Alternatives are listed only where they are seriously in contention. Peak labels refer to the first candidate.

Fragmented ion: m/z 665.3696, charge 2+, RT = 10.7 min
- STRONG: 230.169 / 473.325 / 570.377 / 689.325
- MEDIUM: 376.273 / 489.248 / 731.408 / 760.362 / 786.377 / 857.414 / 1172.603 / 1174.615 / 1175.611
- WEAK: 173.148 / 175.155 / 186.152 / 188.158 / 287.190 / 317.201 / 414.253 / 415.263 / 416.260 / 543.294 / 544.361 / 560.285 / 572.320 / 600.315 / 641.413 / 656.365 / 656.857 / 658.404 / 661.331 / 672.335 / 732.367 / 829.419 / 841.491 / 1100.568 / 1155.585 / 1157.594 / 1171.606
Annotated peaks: 230.169 cleaved tag | 376.273 y1 | 414.253 b2 | 473.325 y2 | 543.294 b3 | 544.361 y3 | 656.365 p-18^2+ | 656.857 p-17^2+ | 658.404 y4 | 672.335 b4 | 786.377 b5 | 829.419 a6 | 857.414 b6
Call: [TMT6plex]-PSEENAPK[TMT6plex]
Match confidence: 99%
Mods: a TMT 6/10/11-plex tag on the N-terminus and a TMT 6/10/11-plex tag on K8 | Elemental formula: C52[13C]8H98N12[15N]2O19 | Calculated mass: 1328.7342 Da | Share of listed intensity explained: 41% | Cleavages seen: 6 of 7 | Observed mass: 1328.725 Da

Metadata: Protein digestion was performed with trypsin. Frag. method: HCD.